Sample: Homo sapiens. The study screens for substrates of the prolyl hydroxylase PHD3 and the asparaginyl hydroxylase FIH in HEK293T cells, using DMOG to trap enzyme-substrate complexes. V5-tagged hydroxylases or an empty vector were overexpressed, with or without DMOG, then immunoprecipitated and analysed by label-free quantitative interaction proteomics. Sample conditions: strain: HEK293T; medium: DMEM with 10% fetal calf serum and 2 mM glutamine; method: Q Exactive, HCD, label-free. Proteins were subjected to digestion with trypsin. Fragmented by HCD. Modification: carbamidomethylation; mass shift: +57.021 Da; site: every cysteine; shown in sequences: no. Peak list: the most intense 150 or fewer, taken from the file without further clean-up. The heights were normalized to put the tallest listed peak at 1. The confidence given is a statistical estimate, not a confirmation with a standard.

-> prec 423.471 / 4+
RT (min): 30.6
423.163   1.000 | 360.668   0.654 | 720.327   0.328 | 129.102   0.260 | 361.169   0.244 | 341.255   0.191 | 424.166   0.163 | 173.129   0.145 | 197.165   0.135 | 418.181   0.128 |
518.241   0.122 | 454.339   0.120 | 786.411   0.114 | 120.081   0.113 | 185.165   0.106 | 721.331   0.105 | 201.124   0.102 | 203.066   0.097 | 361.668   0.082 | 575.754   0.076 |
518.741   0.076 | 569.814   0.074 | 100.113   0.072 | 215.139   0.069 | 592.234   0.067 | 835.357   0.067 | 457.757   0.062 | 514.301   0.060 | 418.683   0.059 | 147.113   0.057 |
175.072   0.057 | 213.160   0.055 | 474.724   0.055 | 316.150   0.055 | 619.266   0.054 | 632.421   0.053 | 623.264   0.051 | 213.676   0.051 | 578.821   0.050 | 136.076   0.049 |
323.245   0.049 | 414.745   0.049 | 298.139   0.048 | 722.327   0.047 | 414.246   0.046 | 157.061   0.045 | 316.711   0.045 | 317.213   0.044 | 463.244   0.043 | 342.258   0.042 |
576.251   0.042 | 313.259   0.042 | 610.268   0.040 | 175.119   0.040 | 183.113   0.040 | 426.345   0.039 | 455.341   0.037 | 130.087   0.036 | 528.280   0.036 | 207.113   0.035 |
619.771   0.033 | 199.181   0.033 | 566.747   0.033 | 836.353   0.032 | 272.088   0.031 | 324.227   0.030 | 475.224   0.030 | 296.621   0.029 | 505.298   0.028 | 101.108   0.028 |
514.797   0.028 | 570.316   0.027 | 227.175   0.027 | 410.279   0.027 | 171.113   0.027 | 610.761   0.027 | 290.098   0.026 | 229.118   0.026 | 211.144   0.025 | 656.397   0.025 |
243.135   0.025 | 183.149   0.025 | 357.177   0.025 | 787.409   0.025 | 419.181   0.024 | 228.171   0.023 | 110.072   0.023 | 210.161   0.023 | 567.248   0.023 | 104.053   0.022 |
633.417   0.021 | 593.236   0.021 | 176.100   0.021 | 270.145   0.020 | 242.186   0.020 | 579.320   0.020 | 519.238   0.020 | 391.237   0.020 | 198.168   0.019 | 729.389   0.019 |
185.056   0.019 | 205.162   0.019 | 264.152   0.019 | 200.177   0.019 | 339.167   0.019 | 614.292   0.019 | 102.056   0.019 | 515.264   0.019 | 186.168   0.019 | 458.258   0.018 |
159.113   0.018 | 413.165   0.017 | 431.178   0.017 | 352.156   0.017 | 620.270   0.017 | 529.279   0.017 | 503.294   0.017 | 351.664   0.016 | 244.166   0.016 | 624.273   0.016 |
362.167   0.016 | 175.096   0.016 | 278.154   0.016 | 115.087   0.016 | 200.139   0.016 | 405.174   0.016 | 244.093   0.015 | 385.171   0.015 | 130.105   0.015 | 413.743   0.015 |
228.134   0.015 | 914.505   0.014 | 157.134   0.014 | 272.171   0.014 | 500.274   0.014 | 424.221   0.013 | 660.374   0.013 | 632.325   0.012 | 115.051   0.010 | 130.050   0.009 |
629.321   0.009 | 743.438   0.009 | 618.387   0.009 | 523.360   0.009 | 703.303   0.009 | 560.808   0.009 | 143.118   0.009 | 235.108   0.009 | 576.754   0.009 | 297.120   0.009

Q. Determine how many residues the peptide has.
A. 14 residues.

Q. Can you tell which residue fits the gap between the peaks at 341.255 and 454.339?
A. Gap: 113.084 | Match: leucine or isoleucine (L/I) | Residue mass: 113.084

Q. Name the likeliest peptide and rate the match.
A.
* KVLISDSLDPCCRK	99%

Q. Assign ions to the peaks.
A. y5^2 (360.668) | y5 (720.327) | y1-H2O (129.102) | y5^2 13C (361.169) | b3 (341.255) | IS-CO internal (173.129) | y6^2 (418.181) | y8^2 (518.241) | b4 (454.339) | VL-CO internal (185.165) | y5 13C (721.331) | IS internal (201.124) | SD internal (203.066) | y5^2 13C2 (361.668) | y9^2 (575.754) | y8^2 13C (518.741) | y6 (835.357) | y6^2 13C (418.683) | y1 (147.113) | SD-CO internal (175.072) | VL internal (213.160) | y7^2 (474.724) | ISD internal (316.150) | y10^2 (619.266) | b3-H2O (323.245) | ISD-H2O internal (298.139) | y3 (463.244) | b3 13C (342.258) | y9^2 13C (576.251) | a3 (313.259) | y10-H2O^2 (610.268) | IS-H2O internal (183.113) | a4 (426.345) | b4 13C (455.341) | y1-NH3 (130.087) | y10^2 13C (619.771) | LI-CO internal (199.181) | y9-H2O^2 (566.747) | y6 13C (836.353) | SDS-H2O internal (272.088) | b3-NH3 (324.227) | y7^2 13C (475.224) | a1 (101.108) | LI internal (227.175) | y10-NH3^2 (610.761) | SDS internal (290.098) | LD internal (229.118) | b2-NH3 (211.144) | b6 (656.397) | y6^2 13C2 (419.181) | b2 (228.171) | b2-H2O (210.161) | y9-H2O^2 13C (567.248) | y8^2 13C2 (519.238) | SD-H2O internal (185.056) | a2 (200.177) | VL-CO internal 13C (186.168) | DSLD internal (431.178) | y5-NH3^2 (352.156) | y10^2 13C2 (620.270) | y5^2 13C3 (362.167) | y1-H2O 13C (130.105) | b5-H2O (523.360) | y5-NH3 (703.303) | y9^2 13C2 (576.754)

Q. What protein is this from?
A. D-3-phosphoglycerate dehydrogenase (PHGDH, O43175), residues 8 to 21.

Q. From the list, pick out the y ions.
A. y1, y3, y5, y6, y7, y8, y9 and y10.

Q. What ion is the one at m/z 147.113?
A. m/z 147.113 is due to y1, that is, the last residue (K), charge 1+.